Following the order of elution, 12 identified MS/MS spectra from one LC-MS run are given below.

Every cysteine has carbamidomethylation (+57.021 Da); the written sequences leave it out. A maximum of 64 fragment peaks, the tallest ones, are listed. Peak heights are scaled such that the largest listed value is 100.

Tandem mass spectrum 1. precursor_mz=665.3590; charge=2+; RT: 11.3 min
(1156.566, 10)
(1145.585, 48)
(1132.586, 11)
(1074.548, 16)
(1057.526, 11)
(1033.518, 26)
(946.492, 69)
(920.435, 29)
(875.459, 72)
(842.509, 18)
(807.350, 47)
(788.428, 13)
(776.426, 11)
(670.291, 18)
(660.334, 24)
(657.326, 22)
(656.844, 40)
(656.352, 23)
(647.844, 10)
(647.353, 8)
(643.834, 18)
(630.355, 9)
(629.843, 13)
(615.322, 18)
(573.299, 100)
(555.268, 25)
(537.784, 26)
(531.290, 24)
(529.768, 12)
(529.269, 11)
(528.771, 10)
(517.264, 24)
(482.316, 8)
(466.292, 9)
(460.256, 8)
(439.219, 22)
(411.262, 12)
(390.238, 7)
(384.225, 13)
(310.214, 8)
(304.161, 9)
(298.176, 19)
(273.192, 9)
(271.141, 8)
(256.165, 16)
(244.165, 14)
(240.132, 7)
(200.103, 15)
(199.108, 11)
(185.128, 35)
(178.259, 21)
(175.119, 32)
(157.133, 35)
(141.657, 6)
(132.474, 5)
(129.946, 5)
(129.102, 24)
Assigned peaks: 573.299 (y11++), 875.459 (y8), 946.492 (y9), 1145.585 (y11), 656.844 (prec-NH3++), 185.128 (b2), 157.133 (a2), 175.119 (y1), 537.784 (y10++), 660.334 (y6), 531.290 (y5), 656.352 (prec-H2O++), 256.165 (b3), 1074.548 (y10), 200.103 (int(AQ)), 788.428 (y7), 384.225 (b4), 629.843 (y12++), 529.768 (y10-NH3++ isotope), 1057.526 (y10-NH3), 529.269 (y10-NH3++), 528.771 (y10-H2O++), 304.161 (y2), 460.256 (y4), 271.141 (int(AQA))
Top candidate: AIAQASKEAGVER
Posterior probability: 99%
Close rivals: none in contention
Stretches of unproven order: G10-V11

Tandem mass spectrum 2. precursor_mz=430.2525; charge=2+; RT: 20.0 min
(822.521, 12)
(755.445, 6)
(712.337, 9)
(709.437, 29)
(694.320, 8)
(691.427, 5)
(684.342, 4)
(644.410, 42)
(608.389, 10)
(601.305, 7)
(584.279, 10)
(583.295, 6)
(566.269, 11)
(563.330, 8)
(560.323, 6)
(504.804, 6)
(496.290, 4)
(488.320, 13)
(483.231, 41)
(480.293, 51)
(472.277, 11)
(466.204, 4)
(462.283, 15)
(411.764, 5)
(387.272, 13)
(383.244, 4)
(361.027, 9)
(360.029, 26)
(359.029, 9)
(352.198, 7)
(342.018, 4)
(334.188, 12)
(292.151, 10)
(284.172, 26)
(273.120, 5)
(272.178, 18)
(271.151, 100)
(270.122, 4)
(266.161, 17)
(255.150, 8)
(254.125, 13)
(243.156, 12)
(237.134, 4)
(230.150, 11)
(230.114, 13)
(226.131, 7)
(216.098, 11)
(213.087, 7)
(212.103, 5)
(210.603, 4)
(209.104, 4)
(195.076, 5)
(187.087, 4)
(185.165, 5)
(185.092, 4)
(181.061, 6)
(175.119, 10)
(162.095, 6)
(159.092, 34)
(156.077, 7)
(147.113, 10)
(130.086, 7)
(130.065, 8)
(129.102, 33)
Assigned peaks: 644.410 (y6), 488.320 (y4), 387.272 (y3), 216.098 (b2), 175.119 (y1), 755.445 (y7-NH3), 273.120 (b3)
Top candidate: SQGVTVLR
Posterior probability: 90%
Close rivals: none in contention
Stretches of unproven order: S1-Q2, V6-L7
Probable co-eluting peptide: RNPDTQWITKPVHK, 4+, precursor 430.74. Ions: 147.113 (y1), 271.151 (b2), 284.172 (y2), 480.293 (y4), 483.231 (b4), 584.279 (b5), 608.389 (y5), 709.437 (y6), 712.337 (b6), 822.521 (y7)

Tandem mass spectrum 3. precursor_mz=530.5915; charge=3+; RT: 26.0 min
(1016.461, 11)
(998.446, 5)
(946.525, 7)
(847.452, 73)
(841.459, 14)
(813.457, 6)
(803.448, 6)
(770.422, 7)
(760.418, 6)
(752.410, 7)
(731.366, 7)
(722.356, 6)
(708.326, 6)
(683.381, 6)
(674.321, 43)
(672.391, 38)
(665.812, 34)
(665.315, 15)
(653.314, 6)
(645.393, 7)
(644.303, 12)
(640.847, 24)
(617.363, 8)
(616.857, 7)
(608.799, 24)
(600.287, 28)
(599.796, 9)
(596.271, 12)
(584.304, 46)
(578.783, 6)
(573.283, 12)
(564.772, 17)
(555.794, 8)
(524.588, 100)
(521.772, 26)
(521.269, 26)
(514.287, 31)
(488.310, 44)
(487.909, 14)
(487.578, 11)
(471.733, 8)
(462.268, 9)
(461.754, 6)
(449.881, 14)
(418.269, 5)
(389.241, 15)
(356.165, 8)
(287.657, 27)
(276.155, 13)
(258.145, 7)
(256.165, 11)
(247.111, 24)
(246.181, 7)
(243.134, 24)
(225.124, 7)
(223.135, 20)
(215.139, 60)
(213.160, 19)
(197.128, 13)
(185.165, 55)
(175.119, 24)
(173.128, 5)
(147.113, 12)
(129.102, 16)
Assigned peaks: 524.588 (prec-H2O+++), 215.139 (a2), 674.321 (y10++), 665.812 (y10-NH3++), 600.287 (y9-NH3++), 287.657 (y4++), 175.119 (y1), 608.799 (y9++), 243.134 (b2), 223.135 (y3++), 564.772 (y8-NH3++), 665.315 (y10-H2O++), 449.881 (y10+++), 487.909 (y11+++ isotope), 573.283 (y8++), 487.578 (y11+++), 1016.461 (b8), 599.796 (y9-H2O++), 471.733 (y7-NH3++), 356.165 (b3-H2O), 225.124 (b2-H2O), 708.326 (b11++), 998.446 (b8-H2O)
Top candidate: ELMAWNRDENRR
Posterior probability: 99%
Close rivals: none in contention
Stretches of unproven order: W5-D8, N10-R11
Probable co-eluting peptide: LVSDVQTAVK, 2+, precursor 530.31. Ions: 147.113 (y1), 213.160 (b2), 246.181 (y2), 418.269 (y4), 514.287 (b5), 645.393 (y6), 760.418 (y7), 847.452 (y8), 946.525 (y9)

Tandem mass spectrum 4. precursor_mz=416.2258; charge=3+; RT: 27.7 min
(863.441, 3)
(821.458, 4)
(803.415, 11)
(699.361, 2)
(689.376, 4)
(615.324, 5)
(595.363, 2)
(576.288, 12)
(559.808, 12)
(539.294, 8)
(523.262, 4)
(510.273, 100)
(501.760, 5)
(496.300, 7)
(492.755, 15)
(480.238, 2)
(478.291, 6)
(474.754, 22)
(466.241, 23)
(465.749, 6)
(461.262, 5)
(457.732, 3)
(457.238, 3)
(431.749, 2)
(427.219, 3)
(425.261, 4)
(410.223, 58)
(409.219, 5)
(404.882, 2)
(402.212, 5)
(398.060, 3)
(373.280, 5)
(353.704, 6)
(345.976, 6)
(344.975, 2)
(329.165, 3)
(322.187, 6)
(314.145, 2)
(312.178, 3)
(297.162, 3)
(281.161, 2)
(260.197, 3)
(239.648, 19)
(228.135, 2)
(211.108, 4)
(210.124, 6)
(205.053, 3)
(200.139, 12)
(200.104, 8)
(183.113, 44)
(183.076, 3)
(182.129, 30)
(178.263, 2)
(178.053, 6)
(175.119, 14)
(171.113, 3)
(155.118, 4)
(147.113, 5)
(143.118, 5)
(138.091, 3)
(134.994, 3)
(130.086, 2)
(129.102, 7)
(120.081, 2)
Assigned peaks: 510.273 (y8++), 410.223 (prec-H2O+++), 466.241 (y7-NH3++), 474.754 (y7++), 239.648 (y3++), 175.119 (y1), 576.288 (y4-NH3), 559.808 (y9++), 200.139 (a2), 803.415 (y6-NH3), 200.104 (int(AQ)), 322.187 (y2), 353.704 (y5++), 210.124 (b2-H2O), 465.749 (y7-H2O++), 478.291 (y3), 461.262 (y3-NH3), 143.118 (int(VA-CO)), 501.760 (y8-NH3++), 402.212 (y6-NH3++), 409.219 (b4-H2O), 689.376 (y5-NH3), 523.262 (b5-H2O), 211.108 (b2-NH3), 171.113 (int(VA)), 297.162 (y4++), 281.161 (b3-H2O), 120.081 (imm(F)), 228.135 (b2), 314.145 (int(AQN))
Top candidate: QVAQNLDRFR
Posterior probability: 99%
Close rivals: none in contention
Stretches of unproven order: Q4-N5
Probable co-eluting peptide: TPVEPEVAIHR, 3+, precursor 416.56. Ions: 312.178 (y2), 425.261 (y3), 427.219 (b4), 496.300 (y4), 595.363 (y5), 821.458 (y7)

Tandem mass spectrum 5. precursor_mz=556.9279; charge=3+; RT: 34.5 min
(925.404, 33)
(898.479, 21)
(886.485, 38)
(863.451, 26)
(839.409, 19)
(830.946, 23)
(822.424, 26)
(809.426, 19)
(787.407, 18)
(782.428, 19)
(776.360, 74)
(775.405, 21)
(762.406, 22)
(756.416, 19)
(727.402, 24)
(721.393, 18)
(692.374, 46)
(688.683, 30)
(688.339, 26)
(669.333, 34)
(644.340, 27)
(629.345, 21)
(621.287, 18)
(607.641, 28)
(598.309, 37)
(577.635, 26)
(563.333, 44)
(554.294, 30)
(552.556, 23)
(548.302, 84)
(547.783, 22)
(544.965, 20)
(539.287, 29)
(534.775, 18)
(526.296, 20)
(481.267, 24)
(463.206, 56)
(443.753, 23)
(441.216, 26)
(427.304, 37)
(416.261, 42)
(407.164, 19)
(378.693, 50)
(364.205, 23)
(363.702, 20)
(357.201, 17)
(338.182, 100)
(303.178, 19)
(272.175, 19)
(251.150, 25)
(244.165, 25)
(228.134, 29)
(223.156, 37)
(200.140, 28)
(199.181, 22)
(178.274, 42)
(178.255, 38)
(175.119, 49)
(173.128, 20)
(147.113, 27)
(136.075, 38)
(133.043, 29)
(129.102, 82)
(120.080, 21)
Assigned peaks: 175.119 (y1), 692.374 (y5), 563.333 (y4), 416.261 (y3), 120.080 (imm(F)), 303.178 (y2), 839.409 (y6)
Top candidate: KPMSQEEM(+15.99)EFIQR
Posterior probability: 95%
Close rivals: none in contention
Stretches of unproven order: K1-E7

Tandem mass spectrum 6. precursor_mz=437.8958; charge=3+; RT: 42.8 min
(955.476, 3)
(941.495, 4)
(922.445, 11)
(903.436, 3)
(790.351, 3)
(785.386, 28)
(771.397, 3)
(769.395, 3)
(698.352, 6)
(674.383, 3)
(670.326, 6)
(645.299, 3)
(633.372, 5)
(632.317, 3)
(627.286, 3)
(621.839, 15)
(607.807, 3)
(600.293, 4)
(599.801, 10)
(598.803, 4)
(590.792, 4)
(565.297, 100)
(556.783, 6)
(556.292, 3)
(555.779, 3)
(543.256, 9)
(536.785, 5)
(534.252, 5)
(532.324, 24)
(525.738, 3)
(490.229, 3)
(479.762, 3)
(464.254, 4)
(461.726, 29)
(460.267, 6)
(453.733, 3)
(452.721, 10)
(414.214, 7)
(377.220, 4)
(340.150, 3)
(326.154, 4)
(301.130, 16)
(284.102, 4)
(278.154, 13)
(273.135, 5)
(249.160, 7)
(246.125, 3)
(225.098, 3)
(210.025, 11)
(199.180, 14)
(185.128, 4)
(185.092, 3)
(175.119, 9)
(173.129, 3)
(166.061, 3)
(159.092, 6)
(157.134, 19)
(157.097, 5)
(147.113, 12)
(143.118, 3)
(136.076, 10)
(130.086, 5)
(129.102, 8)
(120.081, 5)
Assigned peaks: 461.726 (y8++), 785.386 (y7), 199.180 (a2), 278.154 (y2), 147.113 (y1), 922.445 (y8), 599.801 (y10++), 136.076 (imm(Y)), 452.721 (y8-H2O++), 543.256 (y9++), 129.102 (y1-H2O), 414.214 (int(LYH)), 698.352 (y6), 130.086 (y1-NH3), 534.252 (y9-H2O++), 120.081 (imm(F)), 464.254 (y4), 590.792 (y10-H2O++), 377.220 (y3)
Top candidate: ILYHSSFSVMK
Posterior probability: 99%
Close rivals: none in contention
Stretches of unproven order: S6-F7

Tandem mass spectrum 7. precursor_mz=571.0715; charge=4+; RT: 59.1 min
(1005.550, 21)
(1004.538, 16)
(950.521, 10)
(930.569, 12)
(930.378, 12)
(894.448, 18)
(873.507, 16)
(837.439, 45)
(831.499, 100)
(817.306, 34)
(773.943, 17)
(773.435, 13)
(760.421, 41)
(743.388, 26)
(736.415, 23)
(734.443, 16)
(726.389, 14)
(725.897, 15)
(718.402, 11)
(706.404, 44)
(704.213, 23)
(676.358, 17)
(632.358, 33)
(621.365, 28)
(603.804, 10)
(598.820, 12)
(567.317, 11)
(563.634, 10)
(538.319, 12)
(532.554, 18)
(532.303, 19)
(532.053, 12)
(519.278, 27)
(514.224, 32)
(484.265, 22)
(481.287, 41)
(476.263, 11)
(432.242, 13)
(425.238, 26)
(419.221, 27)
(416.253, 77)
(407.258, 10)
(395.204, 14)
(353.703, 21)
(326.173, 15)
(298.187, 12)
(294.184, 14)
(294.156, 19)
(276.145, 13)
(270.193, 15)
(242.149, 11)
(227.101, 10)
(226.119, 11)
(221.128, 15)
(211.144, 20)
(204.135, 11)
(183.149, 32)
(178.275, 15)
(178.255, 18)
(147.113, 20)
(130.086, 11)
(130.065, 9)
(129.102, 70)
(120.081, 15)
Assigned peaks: 831.499 (y7), 416.253 (y7++), 129.102 (a2), 621.365 (y5), 425.238 (int(VPLD)), 736.415 (b7), 484.265 (b13+++), 147.113 (y1), 294.156 (b3), 532.303 (y18++++ isotope), 532.554 (y18++++ 2nd isotope), 676.358 (b12++), 773.943 (y13++ isotope), 734.443 (y6), 326.173 (int(PLD)), 120.081 (imm(F)), 725.897 (b13++), 294.184 (y2), 395.204 (b4), 773.435 (y13++), 276.145 (b3-H2O), 532.053 (y18++++), 930.569 (y8), 476.263 (b5-H2O), 718.402 (b7-H2O), 204.135 (y3++), 130.086 (y1-NH3), 407.258 (y3), 603.804 (b11-NH3++)
Top candidate: GVHTVKNPENFKVPLDVIFK
Posterior probability: 99%
Close rivals: none in contention
Stretches of unproven order: G1-V2, V5-N7, P8-K12, D16-V17

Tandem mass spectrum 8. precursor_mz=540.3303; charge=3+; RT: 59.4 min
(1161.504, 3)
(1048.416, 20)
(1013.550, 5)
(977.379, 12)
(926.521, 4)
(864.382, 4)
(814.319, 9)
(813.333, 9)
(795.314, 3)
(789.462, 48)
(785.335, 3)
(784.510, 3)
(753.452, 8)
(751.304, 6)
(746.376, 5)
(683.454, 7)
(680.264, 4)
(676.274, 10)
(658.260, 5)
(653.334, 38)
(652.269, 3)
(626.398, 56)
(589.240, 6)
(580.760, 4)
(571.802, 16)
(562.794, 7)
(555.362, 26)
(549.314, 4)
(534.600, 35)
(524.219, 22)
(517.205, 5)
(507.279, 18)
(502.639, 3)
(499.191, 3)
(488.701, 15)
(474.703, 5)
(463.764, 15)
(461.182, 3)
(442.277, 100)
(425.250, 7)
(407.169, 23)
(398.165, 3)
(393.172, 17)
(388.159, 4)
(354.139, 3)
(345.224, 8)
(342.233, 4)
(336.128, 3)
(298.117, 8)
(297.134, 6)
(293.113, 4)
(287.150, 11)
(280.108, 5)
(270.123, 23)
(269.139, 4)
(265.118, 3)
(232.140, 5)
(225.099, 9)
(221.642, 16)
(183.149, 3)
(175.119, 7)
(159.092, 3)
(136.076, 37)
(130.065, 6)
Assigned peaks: 753.452 (y13++), 683.454 (y6), 175.119 (y1), 342.233 (y6++), 502.639 (y13+++), 784.510 (y7), 183.149 (a2)
Top candidate: IPNFLHLTPVAIKR
Posterior probability: 90%
Close rivals: none in contention
Stretches of unproven order: P2-L7, P9-K13
Probable co-eluting peptide: QWYESHYALPLGR, 3+, precursor 540.60. Ions: 232.140 (y2), 345.224 (y3), 442.277 (y4), 555.362 (y5), 626.398 (y6), 789.462 (y7), 926.521 (y8), 1013.550 (y9)

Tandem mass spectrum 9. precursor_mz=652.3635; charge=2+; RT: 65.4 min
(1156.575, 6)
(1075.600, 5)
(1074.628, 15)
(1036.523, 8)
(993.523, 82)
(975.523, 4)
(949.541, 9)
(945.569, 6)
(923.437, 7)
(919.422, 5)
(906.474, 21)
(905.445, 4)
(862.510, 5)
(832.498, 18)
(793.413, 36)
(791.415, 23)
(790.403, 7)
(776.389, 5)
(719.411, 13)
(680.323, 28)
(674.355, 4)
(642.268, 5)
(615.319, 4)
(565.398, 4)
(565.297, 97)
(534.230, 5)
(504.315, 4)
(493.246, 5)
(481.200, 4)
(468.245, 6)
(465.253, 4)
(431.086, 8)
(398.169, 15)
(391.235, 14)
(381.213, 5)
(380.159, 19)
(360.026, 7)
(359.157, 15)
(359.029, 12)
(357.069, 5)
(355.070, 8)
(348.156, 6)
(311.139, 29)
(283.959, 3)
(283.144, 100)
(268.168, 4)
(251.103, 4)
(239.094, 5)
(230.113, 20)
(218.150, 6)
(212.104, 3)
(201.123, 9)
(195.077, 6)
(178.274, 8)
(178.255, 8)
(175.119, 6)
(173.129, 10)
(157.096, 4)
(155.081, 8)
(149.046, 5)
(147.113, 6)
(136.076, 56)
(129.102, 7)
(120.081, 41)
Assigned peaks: 993.523 (b9-NH3), 120.081 (imm(F)), 230.113 (b2), 832.498 (y7), 359.157 (b3), 1074.628 (y9), 391.235 (y3), 719.411 (y6), 129.102 (y1-H2O), 147.113 (y1), 945.569 (y8), 504.315 (y4), 212.104 (b2-H2O)
Top candidate: TQEILSQLPFK
Posterior probability: 99%
Close rivals: none in contention
Stretches of unproven order: T1-Q2, S6-Q7, P9-F10
Probable co-eluting peptide: FYSLLDPSYAK, 2+, precursor 652.33. Ions: 218.150 (y2), 311.139 (b2), 381.213 (y3), 398.169 (b3), 468.245 (y4), 565.297 (y5), 680.323 (y6), 793.413 (y7)

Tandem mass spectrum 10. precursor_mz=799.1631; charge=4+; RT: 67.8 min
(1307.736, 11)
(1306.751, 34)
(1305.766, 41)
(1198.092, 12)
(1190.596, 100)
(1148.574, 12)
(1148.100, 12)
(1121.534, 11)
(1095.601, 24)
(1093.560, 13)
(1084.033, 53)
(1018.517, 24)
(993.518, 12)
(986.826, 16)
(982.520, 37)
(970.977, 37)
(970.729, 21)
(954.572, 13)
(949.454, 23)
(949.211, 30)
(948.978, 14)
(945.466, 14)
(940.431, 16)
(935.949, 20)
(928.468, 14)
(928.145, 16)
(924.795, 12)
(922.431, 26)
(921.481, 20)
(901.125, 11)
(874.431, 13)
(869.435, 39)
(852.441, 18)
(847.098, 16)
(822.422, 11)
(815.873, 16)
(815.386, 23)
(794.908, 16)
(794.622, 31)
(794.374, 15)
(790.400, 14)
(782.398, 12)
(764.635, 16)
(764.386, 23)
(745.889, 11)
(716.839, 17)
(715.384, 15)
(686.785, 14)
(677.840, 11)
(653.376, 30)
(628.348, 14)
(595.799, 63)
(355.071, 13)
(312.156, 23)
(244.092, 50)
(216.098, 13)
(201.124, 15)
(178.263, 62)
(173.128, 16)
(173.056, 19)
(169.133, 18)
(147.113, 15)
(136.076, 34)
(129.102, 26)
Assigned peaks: 869.435 (y8), 982.520 (y9), 136.076 (imm(Y)), 653.376 (y12++), 129.102 (y1-H2O), 1095.601 (y10), 764.386 (y7-H2O), 815.386 (b16-H2O++), 312.156 (int(PVD)), 935.949 (b18-H2O++), 794.908 (prec-NH3++++), 815.873 (b16-NH3++), 928.145 (y26+++), 147.113 (y1), 216.098 (b2), 993.518 (y28+++), 1198.092 (b23-NH3++), 782.398 (y7)
Top candidate: QSPVDIDTATAQHDPALQPLLISYDKAASK
Posterior probability: 90%
Close rivals: none in contention
Stretches of unproven order: Q1-S2, P3-V4, D5-Q18, P19-L20, Y24-S29

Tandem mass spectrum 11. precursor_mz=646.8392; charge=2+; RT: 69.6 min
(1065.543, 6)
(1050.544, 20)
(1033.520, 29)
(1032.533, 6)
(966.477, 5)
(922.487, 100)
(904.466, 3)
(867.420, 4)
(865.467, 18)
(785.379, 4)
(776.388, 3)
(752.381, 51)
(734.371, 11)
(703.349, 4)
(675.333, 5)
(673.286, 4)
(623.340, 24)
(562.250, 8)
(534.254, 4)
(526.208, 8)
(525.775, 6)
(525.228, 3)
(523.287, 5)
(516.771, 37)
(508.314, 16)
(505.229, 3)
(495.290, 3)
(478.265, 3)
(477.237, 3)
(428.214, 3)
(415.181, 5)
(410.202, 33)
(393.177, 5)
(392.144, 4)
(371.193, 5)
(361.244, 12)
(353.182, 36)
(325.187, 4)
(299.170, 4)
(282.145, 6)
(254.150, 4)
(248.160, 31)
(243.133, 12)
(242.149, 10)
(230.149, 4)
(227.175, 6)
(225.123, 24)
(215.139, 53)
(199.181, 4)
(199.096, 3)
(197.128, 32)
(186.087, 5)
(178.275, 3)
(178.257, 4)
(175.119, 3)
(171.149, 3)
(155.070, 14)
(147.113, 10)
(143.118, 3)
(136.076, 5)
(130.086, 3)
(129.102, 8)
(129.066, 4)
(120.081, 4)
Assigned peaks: 922.487 (y8), 215.139 (a2), 752.381 (y6), 516.771 (y9-H2O++), 353.182 (b3-H2O), 410.202 (b4-H2O), 248.160 (y2), 1033.520 (y9-NH3), 225.123 (b2-H2O), 623.340 (y5), 1050.544 (y9), 865.467 (y7), 508.314 (y4), 361.244 (y3), 243.133 (b2), 734.371 (y6-H2O), 242.149 (int(LQ)), 147.113 (y1), 129.102 (y1-H2O), 1032.533 (y9-H2O), 525.775 (y9++), 523.287 (b5-H2O), 371.193 (b3), 415.181 (int(GLED)), 186.087 (int(QG)), 392.144 (int(EDF)), 299.170 (int(LQG)), 120.081 (imm(F)), 230.149 (y2-H2O), 505.229 (int(LEDF)), 428.214 (b4), 477.237 (int(DFIT)), 130.086 (y1-NH3)
Top candidate: ELQGLEDFITK
Posterior probability: 99%
Close rivals: none in contention
Stretches of unproven order: E1-L2

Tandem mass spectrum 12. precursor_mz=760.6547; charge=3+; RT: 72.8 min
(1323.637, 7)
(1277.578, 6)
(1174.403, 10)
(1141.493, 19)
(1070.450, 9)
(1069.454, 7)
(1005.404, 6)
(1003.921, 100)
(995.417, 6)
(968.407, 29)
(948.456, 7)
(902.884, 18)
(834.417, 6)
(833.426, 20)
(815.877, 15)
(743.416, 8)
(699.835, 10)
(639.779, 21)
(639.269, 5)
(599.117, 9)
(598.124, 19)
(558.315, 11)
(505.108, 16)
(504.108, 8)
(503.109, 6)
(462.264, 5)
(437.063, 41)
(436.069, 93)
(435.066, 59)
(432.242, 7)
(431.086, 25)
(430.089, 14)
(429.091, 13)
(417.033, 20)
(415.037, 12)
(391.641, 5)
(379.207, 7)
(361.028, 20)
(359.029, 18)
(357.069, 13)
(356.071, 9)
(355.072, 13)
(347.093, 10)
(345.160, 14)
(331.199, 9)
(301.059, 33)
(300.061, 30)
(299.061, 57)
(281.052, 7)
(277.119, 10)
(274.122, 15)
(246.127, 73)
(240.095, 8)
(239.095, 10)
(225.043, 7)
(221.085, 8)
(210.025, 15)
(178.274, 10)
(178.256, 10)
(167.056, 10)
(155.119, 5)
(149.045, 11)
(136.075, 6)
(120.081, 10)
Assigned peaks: 1003.921 (y16++), 246.127 (a2), 968.407 (y15++), 833.426 (y7), 902.884 (y14++), 274.122 (b2), 345.160 (b3), 699.835 (y11++), 948.456 (y8), 995.417 (y16-NH3++), 136.075 (imm(Y)), 462.264 (y4)
Top candidate: CIAMCMDRYMDAWNTVSR
Posterior probability: 90%
Close rivals: none in contention
Stretches of unproven order: C1-I2, C5-D7, R8-M10, A12-N14, T15-R18

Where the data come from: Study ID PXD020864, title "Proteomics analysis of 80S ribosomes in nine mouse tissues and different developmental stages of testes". Sample source (organism): Mus musculus. Conditions of this sample: material: kidney; time: adult; extract: 80S ribosome (monosome) proteins. Proteins were cut into peptides with trypsin. The instrument in this experiment was Orbitrap Fusion Lumos; ions were fragmented by HCD.